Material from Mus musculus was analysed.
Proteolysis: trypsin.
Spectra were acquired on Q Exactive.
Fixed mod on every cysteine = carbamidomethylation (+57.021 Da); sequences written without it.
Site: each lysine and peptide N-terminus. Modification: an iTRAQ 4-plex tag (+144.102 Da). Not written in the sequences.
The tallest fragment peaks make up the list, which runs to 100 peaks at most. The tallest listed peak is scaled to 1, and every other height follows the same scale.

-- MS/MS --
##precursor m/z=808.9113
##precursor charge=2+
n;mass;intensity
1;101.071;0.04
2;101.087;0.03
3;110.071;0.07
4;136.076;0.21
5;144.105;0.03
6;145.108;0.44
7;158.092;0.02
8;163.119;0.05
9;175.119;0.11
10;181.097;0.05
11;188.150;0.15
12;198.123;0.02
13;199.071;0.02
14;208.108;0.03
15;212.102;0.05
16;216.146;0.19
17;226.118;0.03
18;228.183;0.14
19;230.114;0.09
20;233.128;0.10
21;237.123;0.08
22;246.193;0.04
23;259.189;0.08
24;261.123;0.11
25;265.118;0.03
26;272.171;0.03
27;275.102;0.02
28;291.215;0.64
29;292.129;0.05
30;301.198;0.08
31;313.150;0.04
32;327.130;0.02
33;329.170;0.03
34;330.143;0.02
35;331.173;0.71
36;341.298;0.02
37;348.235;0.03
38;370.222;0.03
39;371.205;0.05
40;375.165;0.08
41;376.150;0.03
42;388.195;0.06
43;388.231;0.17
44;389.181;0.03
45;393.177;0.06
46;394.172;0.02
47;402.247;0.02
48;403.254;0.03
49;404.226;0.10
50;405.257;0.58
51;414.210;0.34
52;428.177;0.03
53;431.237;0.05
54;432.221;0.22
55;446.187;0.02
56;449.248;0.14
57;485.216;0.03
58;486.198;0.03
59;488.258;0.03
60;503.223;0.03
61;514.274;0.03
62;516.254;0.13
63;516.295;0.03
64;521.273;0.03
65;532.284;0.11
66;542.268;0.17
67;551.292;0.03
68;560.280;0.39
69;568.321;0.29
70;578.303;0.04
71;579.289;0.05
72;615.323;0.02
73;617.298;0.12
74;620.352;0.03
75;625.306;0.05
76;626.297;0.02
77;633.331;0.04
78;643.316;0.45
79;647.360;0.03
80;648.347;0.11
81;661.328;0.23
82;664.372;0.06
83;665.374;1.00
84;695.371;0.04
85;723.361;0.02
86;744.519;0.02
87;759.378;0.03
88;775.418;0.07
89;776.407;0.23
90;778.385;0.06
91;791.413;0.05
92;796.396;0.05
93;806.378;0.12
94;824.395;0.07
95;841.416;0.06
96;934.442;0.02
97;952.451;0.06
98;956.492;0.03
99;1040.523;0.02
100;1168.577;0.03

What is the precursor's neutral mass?
Applying (m/z − 1.00728) × 2 yields 1615.808 Da.

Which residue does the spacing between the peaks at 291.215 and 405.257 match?
The spacing comes out at 114.042. That corresponds to asparagine (N), residue mass 114.043.

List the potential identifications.
ADTQTYQPYNK (0.99)

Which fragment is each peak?
291.215,y1
405.257,y2
568.321,y3
665.374,y4
956.492,y6
216.146,b1
331.173,b2
432.221,b3
560.280,b4
661.328,b5
824.395,b6
952.451,b7
388.231,y2-17
551.292,y3-17
647.360,y4-18
648.347,y4-17
776.407,y5-17
1040.523,y7-17
1168.577,y8-17
414.210,b3-18
542.268,b4-18
643.316,b5-18
806.378,b6-18
934.442,b7-18
188.150,a1
404.226,a3
532.284,a4
633.331,a5
796.396,a6
198.123,int(QP-28)
212.102,int(TQ-18)
226.118,int(QP)
230.114,int(TQ)
233.128,int(PY-28)
237.123,int(TY-28)
261.123,int(PY)
265.118,int(TY)
292.129,int(YQ)
375.165,int(PYN)
389.181,int(YQP)
393.177,int(QTY)
446.187,int(DTQT)
503.223,int(QPYN)
101.071,immonium Q
136.076,immonium Y
145.108,cleaved tag

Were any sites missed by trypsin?
No site was missed.

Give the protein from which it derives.
Enhancer of rudimentary homolog (Erh, P84089), residues 74 to 84.

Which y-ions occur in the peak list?
y1, y2, y3, y4 and y6.

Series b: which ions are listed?
b1, b2, b3, b4, b5, b6 and b7.